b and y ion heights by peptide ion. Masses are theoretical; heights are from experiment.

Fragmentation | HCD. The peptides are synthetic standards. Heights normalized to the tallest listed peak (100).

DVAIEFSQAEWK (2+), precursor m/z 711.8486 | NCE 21
147.113 | 7 y1
215.103 | 27 b2
286.140 | 71 b3
333.192 | 13 y2
399.224 | 35 b4
462.235 | 9 y3
512.740 | 2 y8^2
528.266 | 19 b5
533.272 | 13 y4
569.282 | 11 y9^2
604.801 | 16 y10^2
661.330 | 11 y5
675.335 | 9 b6
748.362 | 26 y6
762.367 | 4 b7
895.431 | 53 y7
961.463 | 6 b9
1024.473 | 100 y8
1090.505 | 9 b10
1137.557 | 27 y9
1208.595 | 25 y10
1276.584 | 3 b11

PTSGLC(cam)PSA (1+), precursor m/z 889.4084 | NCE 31
177.087 | 13 y2
199.108 | 11 b2
274.140 | 60 y3
286.140 | 14 b3
343.161 | 29 b4
434.170 | 100 y4
456.245 | 57 b5
616.276 | 80 b6
691.308 | 7 y7
713.329 | 9 b7
800.361 | 6 b8

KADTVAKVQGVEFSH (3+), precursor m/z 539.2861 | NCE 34
156.077 | 100 y1
200.139 | 23 b2
243.109 | 41 y2
315.166 | 11 b3
390.177 | 21 y3
402.188 | 2 y7^2
407.245 | 5 b8^2
416.214 | 3 b4
471.274 | 2 b9^2
515.282 | 11 b5
515.769 | 7 y9^2
519.220 | 15 y4
551.288 | 11 y10^2
586.320 | 20 b6
600.822 | 4 y11^2
613.841 | 2 b12^2
618.288 | 5 y5
651.346 | 5 y12^2
675.310 | 28 y6
708.859 | 10 y13^2
714.414 | 10 b7
730.891 | 2 b14^2
744.378 | 12 y14^2
803.368 | 7 y7
813.483 | 4 b8
902.437 | 12 y8
1030.532 | 4 y9
1101.569 | 5 y10

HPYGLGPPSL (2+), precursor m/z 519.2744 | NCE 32
110.071 | 8 immonium H
132.102 | 21 y1
219.134 | 3 y2
235.119 | 19 b2
313.158 | 5 b6^2
316.187 | 17 y3
361.685 | 8 b7^2
398.182 | 1 b3
413.239 | 14 y4
455.204 | 4 b4
470.261 | 2 y5
568.288 | 7 b5
625.309 | 100 b6
722.362 | 10 b7
906.447 | 7 b9

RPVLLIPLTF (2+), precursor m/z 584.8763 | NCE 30
166.086 | 15 y1
267.134 | 37 y2
290.202 | 1 b5^2
346.745 | 6 b6^2
380.218 | 1 y3
395.271 | 13 b7^2
466.314 | 2 b4
477.271 | 21 y4
502.337 | 4 b9^2
579.398 | 15 b5
692.482 | 100 b6
902.619 | 42 b8
1003.666 | 9 b9

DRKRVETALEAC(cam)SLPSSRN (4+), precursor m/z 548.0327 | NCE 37
133.061 | 11 y1
272.135 | 5 b2
280.643 | 23 y5^2
376.194 | 3 y3
392.725 | 2 b6^2
400.230 | 3 b3
463.226 | 14 y4
478.767 | 8 b8^2
535.309 | 21 b9^2
560.279 | 100 y5
599.831 | 62 b10^2
635.349 | 23 b11^2
673.363 | 6 y6
715.364 | 7 b12^2
758.880 | 14 b13^2
760.395 | 6 y7
815.422 | 2 b14^2

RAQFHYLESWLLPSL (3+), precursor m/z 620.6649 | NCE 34
110.071 | 2 immonium H
132.102 | 5 y1
219.134 | 20 y2
316.187 | 100 y3
320.669 | 10 b5^2
402.201 | 22 b6^2
429.271 | 5 y4
458.743 | 21 b7^2
503.272 | 3 b4
523.264 | 48 b8^2
566.780 | 77 b9^2
640.331 | 17 b5
659.820 | 17 b10^2
716.362 | 9 b11^2
772.904 | 1 b12^2
803.395 | 7 b6
916.479 | 6 b7
1045.521 | 8 b8
1132.553 | 13 b9
1318.633 | 5 b10
1431.717 | 3 b11